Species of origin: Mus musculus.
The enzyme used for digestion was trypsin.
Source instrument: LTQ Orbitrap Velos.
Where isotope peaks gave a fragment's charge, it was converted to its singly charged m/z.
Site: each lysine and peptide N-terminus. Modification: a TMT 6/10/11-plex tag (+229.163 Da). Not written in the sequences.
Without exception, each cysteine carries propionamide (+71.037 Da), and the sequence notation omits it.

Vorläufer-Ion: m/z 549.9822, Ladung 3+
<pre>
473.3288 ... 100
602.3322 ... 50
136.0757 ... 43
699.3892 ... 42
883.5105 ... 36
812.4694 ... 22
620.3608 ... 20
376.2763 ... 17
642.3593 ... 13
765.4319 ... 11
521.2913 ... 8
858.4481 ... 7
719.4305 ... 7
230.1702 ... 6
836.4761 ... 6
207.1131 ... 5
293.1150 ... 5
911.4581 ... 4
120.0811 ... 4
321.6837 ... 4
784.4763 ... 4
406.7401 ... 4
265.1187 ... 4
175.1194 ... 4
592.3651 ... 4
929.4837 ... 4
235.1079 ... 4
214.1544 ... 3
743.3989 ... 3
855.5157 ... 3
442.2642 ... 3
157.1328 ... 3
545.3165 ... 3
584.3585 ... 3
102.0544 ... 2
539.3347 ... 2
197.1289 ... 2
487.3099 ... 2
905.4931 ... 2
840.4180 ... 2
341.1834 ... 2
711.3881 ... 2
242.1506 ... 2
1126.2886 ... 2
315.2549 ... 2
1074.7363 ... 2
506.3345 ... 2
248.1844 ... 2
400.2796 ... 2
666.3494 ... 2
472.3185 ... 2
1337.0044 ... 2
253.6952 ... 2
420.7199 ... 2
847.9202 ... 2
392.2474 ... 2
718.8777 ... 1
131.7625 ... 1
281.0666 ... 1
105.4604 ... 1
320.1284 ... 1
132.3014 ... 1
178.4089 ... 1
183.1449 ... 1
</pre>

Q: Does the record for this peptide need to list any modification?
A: The answer is no.

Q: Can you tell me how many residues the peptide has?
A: Its length is 11 residues.

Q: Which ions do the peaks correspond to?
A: y2 = 473.33 | b4 = 602.33 | imm. Y = 136.08 | b5 = 699.39 | b7 = 883.51 | b6 = 812.47 | y1 = 376.28 | y4 = 765.43 | tag ion = 230.17 | y5 = 836.48 | int AY-CO = 207.11 | int YE = 293.12 | a6 = 784.48 | int YE-CO = 265.12 | int AY = 235.11 | a7 = 855.52 | y3-H2O = 584.36 | imm. E = 102.05 | b3 = 487.31 | a1 = 315.25 | b2 = 400.28

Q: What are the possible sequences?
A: IGSDPLAYEPK
ID confidence: very strong, 99%